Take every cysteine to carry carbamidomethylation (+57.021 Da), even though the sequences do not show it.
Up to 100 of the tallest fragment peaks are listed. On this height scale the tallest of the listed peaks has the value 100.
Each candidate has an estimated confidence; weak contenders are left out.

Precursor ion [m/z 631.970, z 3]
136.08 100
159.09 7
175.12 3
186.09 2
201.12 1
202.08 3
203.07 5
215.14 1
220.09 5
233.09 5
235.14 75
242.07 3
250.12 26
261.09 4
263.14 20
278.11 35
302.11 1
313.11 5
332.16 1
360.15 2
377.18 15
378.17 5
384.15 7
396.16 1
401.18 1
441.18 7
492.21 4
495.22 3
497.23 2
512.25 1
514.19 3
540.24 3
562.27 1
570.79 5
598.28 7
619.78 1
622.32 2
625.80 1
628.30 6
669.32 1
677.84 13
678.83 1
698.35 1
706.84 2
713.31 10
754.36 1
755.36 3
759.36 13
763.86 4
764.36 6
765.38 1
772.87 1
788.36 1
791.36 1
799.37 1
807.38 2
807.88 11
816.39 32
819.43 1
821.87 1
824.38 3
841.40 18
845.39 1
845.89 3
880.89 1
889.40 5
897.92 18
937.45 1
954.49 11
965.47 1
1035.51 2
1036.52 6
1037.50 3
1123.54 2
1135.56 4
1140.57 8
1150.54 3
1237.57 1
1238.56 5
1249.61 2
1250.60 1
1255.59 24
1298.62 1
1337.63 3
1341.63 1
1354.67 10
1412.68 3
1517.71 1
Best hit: unidentified
Measured neutral mass: 1892.888 Da

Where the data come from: The digestion used trypsin.